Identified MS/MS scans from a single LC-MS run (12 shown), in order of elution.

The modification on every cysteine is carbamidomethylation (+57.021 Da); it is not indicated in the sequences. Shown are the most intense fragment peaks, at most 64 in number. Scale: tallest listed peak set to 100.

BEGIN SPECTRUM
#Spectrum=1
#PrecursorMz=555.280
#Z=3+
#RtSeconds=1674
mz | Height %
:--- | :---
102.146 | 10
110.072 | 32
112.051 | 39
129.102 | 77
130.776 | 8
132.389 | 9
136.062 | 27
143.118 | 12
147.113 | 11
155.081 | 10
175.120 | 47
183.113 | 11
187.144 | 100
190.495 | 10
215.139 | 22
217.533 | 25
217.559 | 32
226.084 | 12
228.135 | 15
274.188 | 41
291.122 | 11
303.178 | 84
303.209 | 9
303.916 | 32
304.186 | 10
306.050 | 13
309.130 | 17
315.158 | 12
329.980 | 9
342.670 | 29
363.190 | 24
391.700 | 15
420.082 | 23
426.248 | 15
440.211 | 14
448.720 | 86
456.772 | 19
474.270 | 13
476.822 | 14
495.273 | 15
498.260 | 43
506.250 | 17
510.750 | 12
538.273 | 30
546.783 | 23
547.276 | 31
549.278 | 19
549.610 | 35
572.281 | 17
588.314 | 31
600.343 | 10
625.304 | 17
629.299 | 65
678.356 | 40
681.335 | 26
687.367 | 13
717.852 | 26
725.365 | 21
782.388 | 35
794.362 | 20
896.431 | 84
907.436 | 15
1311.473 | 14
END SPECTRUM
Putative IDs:
1. NGHGAASAAGLKGPGDQR - 0.90
Calculated monoisotopic mass: 1662.8186 Da; Order not fixed by the main ion series: N1-G2, G4-G10, P14-D16
Assigned peaks: 110.072: H immonium, 175.120: y1, 291.122: b3-18, 303.178: y2, 309.130: b3, 315.158: y6^2, 498.260: y16^3, 538.273: b13-17^2, 546.783: b13^2, 549.278: p-18^3, 549.610: p-17^3, 572.281: y5, 629.299: y6, 678.356: y15^2, 681.335: b16^2, 794.362: b10, 907.436: b11

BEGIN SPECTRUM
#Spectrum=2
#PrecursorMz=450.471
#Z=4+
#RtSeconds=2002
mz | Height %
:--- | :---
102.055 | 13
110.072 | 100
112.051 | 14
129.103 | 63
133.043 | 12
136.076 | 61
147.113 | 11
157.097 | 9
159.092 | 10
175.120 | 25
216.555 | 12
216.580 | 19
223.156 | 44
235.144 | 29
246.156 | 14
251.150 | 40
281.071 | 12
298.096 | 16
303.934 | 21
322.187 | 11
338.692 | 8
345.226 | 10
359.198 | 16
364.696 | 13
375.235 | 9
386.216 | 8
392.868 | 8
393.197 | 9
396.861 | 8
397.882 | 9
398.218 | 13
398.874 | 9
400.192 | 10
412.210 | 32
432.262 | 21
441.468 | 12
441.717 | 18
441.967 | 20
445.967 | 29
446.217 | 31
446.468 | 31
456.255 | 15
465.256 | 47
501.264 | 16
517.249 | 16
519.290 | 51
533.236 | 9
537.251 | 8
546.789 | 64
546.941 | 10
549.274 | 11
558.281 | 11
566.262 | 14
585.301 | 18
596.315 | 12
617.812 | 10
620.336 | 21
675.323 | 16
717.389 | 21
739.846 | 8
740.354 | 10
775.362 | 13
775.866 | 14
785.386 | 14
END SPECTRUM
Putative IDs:
1. CHCRPGWKPTSGSLR - 0.99
Calculated monoisotopic mass: 1797.8515 Da; Protein's organism: Mus musculus; Order not fixed by the main ion series: C3-K8, S13-L14
Assigned peaks: 110.072: H immonium, 133.043: a1, 159.092: W immonium, 175.120: y1, 298.096: b2, 359.198: y7^2, 375.235: y3, 432.262: y4, 445.967: p-18^4, 446.217: p-17^4, 446.468: p-17^4 13C, 501.264: y13^3, 519.290: y5, 546.941: y14^3, 620.336: y6, 717.389: y7

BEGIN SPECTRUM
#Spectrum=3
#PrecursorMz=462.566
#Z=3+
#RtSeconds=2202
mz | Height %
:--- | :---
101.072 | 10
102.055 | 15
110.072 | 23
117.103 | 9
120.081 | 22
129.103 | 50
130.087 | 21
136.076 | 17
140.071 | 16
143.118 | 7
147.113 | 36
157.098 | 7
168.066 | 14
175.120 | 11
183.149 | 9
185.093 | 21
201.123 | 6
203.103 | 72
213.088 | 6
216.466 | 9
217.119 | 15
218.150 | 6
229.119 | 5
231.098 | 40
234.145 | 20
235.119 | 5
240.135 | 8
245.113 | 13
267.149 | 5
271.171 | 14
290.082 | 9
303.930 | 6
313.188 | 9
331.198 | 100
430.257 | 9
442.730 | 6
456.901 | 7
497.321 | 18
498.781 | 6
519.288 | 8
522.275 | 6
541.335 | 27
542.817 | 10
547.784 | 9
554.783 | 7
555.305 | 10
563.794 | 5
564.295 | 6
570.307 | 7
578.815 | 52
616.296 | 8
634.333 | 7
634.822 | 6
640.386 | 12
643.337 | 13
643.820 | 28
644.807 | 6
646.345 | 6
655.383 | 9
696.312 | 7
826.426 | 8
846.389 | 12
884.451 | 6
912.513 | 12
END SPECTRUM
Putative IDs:
1. VCEITHESPSVK - 0.90
Calculated monoisotopic mass: 1384.6657 Da; Protein's organism: Mus musculus; Order not fixed by the main ion series: V1-C2, E3-I4, T5-H6, E7-V11
Assigned peaks: 102.055: E immonium, 110.072: H immonium, 129.103: y1-18, 130.087: y1-17, 147.113: y1, 442.730: y8^2, 554.783: y10-18^2, 563.794: y10^2, 564.295: y10^2 13C, 646.345: y6, 884.451: y8

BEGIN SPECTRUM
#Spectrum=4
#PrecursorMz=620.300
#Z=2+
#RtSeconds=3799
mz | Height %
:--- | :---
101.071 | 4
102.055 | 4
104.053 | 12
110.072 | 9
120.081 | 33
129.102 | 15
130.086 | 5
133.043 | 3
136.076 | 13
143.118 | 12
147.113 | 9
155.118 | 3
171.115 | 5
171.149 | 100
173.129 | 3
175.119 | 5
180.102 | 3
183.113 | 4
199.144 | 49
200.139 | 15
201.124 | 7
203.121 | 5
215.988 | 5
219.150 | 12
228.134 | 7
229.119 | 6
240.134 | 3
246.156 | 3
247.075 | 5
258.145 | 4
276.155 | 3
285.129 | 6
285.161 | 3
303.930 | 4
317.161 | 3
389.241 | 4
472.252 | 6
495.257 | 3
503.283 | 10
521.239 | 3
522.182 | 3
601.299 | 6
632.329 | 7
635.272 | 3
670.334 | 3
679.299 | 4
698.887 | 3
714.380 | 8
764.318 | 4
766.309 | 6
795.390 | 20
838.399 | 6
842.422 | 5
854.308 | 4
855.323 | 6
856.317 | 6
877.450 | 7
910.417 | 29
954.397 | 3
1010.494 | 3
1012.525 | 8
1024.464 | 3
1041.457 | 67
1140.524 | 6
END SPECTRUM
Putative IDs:
1. VVMDYENLEK - 0.99
Calculated monoisotopic mass: 1238.5853 Da; Order not fixed by the main ion series: none
Assigned peaks: 102.055: E immonium, 104.053: M immonium, 129.102: y1-18, 130.086: y1-17, 136.076: Y immonium, 147.113: y1, 171.149: a2, 199.144: b2, 200.139: int(NL-28), 228.134: int(NL), 247.075: int(MD), 258.145: y2-18, 276.155: y2, 389.241: y3, 503.283: y4, 522.182: int(DYEN), 632.329: y5, 795.390: y6, 910.417: y7, 1041.457: y8, 1140.524: y9

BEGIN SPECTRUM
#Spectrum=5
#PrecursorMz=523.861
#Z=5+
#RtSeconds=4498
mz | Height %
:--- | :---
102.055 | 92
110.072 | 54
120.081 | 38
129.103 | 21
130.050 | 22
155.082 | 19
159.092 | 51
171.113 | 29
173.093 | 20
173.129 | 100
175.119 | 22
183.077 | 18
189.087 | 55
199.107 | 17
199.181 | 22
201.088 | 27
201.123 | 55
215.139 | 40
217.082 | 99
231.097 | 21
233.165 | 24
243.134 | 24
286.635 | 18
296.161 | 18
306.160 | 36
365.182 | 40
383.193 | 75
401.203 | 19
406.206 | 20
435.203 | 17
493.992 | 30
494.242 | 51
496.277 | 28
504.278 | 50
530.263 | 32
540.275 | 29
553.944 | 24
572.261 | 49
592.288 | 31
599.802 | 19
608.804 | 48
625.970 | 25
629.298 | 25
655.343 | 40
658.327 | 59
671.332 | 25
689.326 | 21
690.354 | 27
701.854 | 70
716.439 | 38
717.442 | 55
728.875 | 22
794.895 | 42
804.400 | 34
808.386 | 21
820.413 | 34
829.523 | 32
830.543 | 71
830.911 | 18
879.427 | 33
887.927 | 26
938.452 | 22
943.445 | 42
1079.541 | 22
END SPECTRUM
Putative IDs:
1. EALSIEPTDAWSVHTVAHVHEMR - 0.99
Calculated monoisotopic mass: 2614.2598 Da; Protein's organism: Mus musculus; Order not fixed by the main ion series: E1-A2, L3-S4, I5-P7, S12-V13, T15-V16
Assigned peaks: 102.055: a1, 110.072: H immonium, 159.092: W immonium, 171.113: int(VA), 173.093: a2, 173.129: int(LS-28), 175.119: y1, 183.077: b2-18, 189.087: int(TD-28), 199.107: int(PT), 201.088: b2, 201.123: int(LS), 215.139: int(IE-28), 217.082: int(TD), 243.134: int(IE), 286.635: y4^2, 296.161: b3-18, 306.160: y2, 383.193: b4-18, 401.203: b4, 406.206: y10^3, 435.203: y3, 496.277: b5-18, 530.263: y13^3, 540.275: y9^2, 553.944: y14^3, 572.261: y4, 592.288: y15^3, 599.802: y10-18^2, 608.804: y10^2, 625.970: y16^3, 671.332: y5, 701.854: y12^2, 794.895: y13^2, 808.386: y6, 879.427: y7, 887.927: y15^2, 938.452: y16^2, 1079.541: y9

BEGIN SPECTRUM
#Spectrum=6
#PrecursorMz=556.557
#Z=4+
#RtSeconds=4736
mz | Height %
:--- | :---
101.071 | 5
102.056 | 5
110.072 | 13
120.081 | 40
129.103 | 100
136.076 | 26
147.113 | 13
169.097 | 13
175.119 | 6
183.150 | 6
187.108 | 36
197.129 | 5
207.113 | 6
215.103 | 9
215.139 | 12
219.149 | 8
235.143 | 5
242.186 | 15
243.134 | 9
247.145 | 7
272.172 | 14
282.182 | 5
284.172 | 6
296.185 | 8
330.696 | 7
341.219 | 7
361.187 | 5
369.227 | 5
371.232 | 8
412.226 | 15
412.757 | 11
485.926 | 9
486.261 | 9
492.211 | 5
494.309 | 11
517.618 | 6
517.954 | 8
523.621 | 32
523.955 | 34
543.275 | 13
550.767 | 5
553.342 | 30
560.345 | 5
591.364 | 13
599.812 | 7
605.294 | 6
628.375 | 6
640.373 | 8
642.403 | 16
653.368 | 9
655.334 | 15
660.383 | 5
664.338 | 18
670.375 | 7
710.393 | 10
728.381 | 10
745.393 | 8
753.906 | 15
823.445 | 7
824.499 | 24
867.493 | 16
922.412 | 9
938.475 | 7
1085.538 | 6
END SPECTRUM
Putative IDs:
1. DVYVDSKDPVPALPVKVEPR - 0.90
Calculated monoisotopic mass: 2222.1947 Da; Protein's organism: Mus musculus; Order not fixed by the main ion series: D1-V2, Y3-D8, P9-V10, P11-L13, P14-V15, K16-E18
Assigned peaks: 102.056: E immonium, 136.076: Y immonium, 175.119: y1, 187.108: a2, 215.103: b2, 272.172: y2, 282.182: int(PAL), 369.227: y10^3, 412.757: y7^2, 550.767: b10-18^2, 553.342: y10^2, 628.375: y5, 642.403: y12-18^2, 670.375: y18^3, 824.499: y7, 922.412: b8

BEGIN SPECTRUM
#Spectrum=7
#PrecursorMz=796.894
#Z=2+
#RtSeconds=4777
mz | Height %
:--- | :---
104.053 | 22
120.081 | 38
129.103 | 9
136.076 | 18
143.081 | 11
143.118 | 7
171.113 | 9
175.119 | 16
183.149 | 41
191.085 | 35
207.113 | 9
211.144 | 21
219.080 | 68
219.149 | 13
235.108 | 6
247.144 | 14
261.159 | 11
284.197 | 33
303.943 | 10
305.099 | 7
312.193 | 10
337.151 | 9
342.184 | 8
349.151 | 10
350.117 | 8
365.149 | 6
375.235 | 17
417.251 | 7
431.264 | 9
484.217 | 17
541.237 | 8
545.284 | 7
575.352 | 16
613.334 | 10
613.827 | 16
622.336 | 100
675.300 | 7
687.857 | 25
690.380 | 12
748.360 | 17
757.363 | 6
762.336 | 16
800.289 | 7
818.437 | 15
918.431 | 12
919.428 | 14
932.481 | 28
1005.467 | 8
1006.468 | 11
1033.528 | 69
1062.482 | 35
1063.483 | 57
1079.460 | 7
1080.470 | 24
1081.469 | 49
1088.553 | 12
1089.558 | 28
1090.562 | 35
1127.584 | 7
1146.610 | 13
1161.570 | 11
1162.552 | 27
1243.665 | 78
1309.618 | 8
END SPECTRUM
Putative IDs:
1. SMMPITNQDSISLR - 0.99
Calculated monoisotopic mass: 1591.7698 Da; Protein's organism: Mus musculus; Order not fixed by the main ion series: S1-M2, S10-I11, S12-L13
Assigned peaks: 104.053: M immonium, 175.119: y1, 183.149: int(PI-28), 191.085: a2, 211.144: int(PI), 219.080: b2, 312.193: int(PIT), 342.184: int(MPI), 350.117: b3, 375.235: y3, 575.352: y5, 613.334: y11-18^2, 613.827: y11-17^2, 622.336: y11^2, 687.857: y12^2, 690.380: y6, 818.437: y7, 932.481: y8, 1033.528: y9, 1146.610: y10, 1243.665: y11

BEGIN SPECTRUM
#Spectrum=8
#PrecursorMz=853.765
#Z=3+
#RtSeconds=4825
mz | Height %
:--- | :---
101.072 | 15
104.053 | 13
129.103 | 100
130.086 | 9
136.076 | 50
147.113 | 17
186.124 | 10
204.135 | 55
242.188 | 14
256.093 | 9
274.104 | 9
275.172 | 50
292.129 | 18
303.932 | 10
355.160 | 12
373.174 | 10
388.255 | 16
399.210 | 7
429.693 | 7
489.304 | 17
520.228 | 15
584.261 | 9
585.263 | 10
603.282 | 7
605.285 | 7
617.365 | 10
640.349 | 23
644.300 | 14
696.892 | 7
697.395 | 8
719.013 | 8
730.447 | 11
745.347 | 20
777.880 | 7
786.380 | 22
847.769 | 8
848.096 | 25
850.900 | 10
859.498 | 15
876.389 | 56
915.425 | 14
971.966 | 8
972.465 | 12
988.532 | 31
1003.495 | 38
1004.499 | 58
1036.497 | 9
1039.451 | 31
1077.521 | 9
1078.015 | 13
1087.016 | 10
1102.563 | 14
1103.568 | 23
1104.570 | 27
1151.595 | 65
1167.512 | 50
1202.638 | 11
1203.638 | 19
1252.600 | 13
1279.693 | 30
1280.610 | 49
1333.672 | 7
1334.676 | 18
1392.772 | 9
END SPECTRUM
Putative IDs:
1. SRAEAETMYQIKYEELQTLAGK - 0.99
Calculated monoisotopic mass: 2558.2687 Da; Protein's organism: Mus musculus; Order not fixed by the main ion series: S1-E6
Assigned peaks: 101.072: Q immonium, 104.053: M immonium, 129.103: y1-18, 130.086: y1-17, 136.076: Y immonium, 147.113: y1, 186.124: y2-18, 204.135: y2, 242.188: int(IK), 275.172: y3, 292.129: int(YQ), 373.174: b7^2, 388.255: y4, 429.693: b8-18^2, 489.304: y5, 520.228: b9^2, 584.261: b10^2, 617.365: y6, 640.349: y11^2, 644.300: b6, 696.892: y12^2, 697.395: y12^2 13C, 730.447: y7, 745.347: b7, 786.380: b13^2, 847.769: p-18^3, 848.096: p-17^3, 850.900: b14^2, 876.389: b8, 915.425: b15^2, 971.966: b16^2, 972.465: b16^2 13C, 988.532: y9, 1039.451: b9, 1077.521: b18-18^2, 1078.015: b18-17^2, 1151.595: y10, 1167.512: b10, 1279.693: y11, 1392.772: y12

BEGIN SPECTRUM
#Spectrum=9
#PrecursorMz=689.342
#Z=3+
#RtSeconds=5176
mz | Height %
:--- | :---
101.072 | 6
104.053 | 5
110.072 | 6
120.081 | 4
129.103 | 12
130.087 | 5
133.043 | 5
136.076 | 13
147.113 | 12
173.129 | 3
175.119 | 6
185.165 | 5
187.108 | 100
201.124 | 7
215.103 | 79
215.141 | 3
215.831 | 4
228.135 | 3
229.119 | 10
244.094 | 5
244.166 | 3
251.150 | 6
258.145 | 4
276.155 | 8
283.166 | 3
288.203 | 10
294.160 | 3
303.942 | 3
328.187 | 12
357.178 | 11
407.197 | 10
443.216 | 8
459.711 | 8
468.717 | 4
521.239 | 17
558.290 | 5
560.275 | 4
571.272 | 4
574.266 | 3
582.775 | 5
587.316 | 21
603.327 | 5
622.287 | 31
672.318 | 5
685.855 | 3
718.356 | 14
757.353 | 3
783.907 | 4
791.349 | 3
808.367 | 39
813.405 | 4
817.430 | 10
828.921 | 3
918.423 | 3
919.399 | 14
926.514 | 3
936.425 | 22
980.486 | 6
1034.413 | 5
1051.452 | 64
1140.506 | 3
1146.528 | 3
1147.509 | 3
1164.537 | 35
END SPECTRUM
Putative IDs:
1. SDNKLPTGICYVMPSDLR - 0.90
Calculated monoisotopic mass: 2064.9972 Da; Protein's organism: Mus musculus; Order not fixed by the main ion series: S1-L5, P6-G8, P14-D16
Assigned peaks: 104.053: M immonium, 133.043: C(cam) immonium, 136.076: Y immonium, 175.119: y1, 288.203: y2, 294.160: y5^2, 558.290: b5, 587.316: y5, 718.356: y6, 813.405: b8, 817.430: y7, 980.486: y8, 1140.506: y9
Probable co-eluting peptide: DVLDQWTNMEK/2 at m/z 689.82, with 147.113: y1, 215.103: b2, 276.155: y2, 328.187: b3, 407.197: y3, 443.216: b4, 521.239: y4, 571.272: b5, 622.287: y5, 757.353: b6, 808.367: y6, 936.425: y7, 1051.452: y8, 1164.537: y9

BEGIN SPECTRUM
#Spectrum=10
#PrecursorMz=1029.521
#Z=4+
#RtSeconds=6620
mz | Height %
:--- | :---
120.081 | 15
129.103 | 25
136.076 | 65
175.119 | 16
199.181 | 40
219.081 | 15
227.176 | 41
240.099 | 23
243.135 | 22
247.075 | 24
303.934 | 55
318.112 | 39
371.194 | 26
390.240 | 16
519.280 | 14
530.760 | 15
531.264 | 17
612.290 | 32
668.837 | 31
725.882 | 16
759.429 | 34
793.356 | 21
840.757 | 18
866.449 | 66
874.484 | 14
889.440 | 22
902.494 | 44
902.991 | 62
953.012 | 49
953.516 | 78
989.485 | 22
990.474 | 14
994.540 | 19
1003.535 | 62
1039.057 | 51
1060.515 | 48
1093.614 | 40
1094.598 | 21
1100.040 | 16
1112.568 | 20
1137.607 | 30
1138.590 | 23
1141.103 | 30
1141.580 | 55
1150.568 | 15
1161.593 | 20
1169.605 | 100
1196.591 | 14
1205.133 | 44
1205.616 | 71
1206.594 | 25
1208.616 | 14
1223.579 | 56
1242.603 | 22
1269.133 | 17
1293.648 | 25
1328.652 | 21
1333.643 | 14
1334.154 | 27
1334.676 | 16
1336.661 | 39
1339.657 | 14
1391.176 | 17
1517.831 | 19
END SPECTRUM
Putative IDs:
1. LLYECNPVAYIIEQAGGM(+15.99)ATTGTQPVLDVKPESIHQR - 0.99
Calculated monoisotopic mass: 4114.0504 Da; Protein's organism: Mus musculus; Order not fixed by the main ion series: C5-N6, P7-V8, G22-Q24, P25-L27, P31-Q36
Assigned peaks: 136.076: Y immonium, 175.119: y1, 199.181: a2, 219.081: int(M(+15.99)A), 227.176: b2, 243.135: int(IE), 371.194: int(IEQ), 390.240: b3, 519.280: b4, 759.429: y13^2, 793.356: b6, 866.449: y7, 889.440: y25^3, 902.494: y16^2, 902.991: y16^2 13C, 953.012: y17^2, 953.516: y17^2 13C, 989.485: b8, 994.540: y8, 1003.535: y18^2, 1039.057: y19^2, 1060.515: b9, 1093.614: y9, 1112.568: y20^2, 1141.103: y21^2, 1169.605: y22^2, 1196.591: y23-17^2, 1205.133: y23^2, 1208.616: y10, 1223.579: b10, 1242.603: y34^3, 1269.133: y24^2, 1333.643: y25^2, 1334.154: y25^2 13C, 1334.676: y36^3, 1336.661: b11, 1517.831: y13

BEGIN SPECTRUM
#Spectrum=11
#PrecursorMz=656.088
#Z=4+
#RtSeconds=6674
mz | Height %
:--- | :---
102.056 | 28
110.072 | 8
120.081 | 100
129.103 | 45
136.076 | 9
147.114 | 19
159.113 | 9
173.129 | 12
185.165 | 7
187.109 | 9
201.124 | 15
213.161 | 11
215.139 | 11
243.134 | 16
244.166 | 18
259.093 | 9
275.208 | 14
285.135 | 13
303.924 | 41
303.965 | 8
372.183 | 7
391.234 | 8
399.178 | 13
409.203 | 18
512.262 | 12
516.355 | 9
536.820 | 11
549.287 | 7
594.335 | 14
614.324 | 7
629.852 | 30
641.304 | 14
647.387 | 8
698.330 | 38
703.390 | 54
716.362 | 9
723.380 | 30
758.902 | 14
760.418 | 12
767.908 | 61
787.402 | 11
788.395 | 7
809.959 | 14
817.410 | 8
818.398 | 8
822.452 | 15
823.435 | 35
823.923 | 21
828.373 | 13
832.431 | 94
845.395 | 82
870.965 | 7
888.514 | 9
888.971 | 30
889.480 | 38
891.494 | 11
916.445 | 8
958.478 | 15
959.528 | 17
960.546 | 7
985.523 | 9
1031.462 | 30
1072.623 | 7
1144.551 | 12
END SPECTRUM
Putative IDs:
1. FHNLEGFLEEFADIAKEDQIKK - 0.99
Calculated monoisotopic mass: 2620.3173 Da; Protein's organism: Mus musculus; Order not fixed by the main ion series: F1-H2, I14-A15, E17-D18, Q19-I20
Assigned peaks: 102.056: E immonium, 110.072: H immonium, 120.081: F immonium, 129.103: y1-18, 147.114: y1, 215.139: int(LE-28), 243.134: int(LE), 259.093: int(EE), 275.208: y2, 285.135: b2, 399.178: b3, 512.262: b4, 516.355: y4, 536.820: y9^2, 594.335: y10^2, 629.852: y11^2, 641.304: b5, 698.330: b6, 703.390: y12^2, 758.902: y13-18^2, 760.418: y6, 767.908: y13^2, 823.435: y14-18^2, 823.923: y14-17^2, 828.373: b7-17, 832.431: y14^2, 845.395: b7, 888.514: y7, 888.971: y15^2, 889.480: y15^2 13C, 958.478: b8, 1072.623: y9

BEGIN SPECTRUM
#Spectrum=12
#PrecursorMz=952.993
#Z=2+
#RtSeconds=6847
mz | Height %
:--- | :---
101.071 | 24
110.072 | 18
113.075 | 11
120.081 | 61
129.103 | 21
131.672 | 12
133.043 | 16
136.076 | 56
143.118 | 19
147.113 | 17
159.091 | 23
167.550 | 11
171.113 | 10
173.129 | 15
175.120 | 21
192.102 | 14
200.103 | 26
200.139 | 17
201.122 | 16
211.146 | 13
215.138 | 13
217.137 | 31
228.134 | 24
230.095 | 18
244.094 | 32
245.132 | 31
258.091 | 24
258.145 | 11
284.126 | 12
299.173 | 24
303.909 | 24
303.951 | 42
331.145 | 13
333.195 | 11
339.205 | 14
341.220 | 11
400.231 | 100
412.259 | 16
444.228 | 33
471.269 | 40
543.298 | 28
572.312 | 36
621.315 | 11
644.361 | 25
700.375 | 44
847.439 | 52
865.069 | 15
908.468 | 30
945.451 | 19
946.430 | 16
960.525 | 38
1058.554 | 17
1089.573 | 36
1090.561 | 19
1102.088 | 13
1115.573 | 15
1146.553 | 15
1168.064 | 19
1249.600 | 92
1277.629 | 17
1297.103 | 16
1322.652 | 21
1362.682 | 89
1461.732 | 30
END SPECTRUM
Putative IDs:
1. LMAQVLCELFQTAPQR - 0.99
Calculated monoisotopic mass: 1903.9648 Da; Protein's organism: Mus musculus; Order not fixed by the main ion series: L1-M2, A3-Q4, P14-Q15
Assigned peaks: 101.071: Q immonium, 120.081: F immonium, 133.043: C(cam) immonium, 175.120: y1, 200.103: int(AQ), 200.139: int(QV-28), 217.137: a2, 228.134: int(QV), 245.132: b2, 299.173: int(AQV), 331.145: int(MAQ), 341.220: int(QVL), 400.231: y3, 412.259: int(AQVL), 444.228: b4, 471.269: y4, 543.298: b5, 572.312: y5, 700.375: y6, 847.439: y7, 945.451: b8, 960.525: y8, 1058.554: b9, 1089.573: y9, 1249.600: y10, 1362.682: y11, 1461.732: y12

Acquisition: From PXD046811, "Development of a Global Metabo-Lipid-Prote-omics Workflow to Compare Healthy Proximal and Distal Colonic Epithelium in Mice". Species sampled: Mus musculus. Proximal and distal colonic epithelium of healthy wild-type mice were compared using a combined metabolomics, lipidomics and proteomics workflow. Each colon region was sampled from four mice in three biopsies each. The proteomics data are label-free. Protease for the digest: trypsin. How were the spectra acquired? On Q Exactive HF-X, using HCD.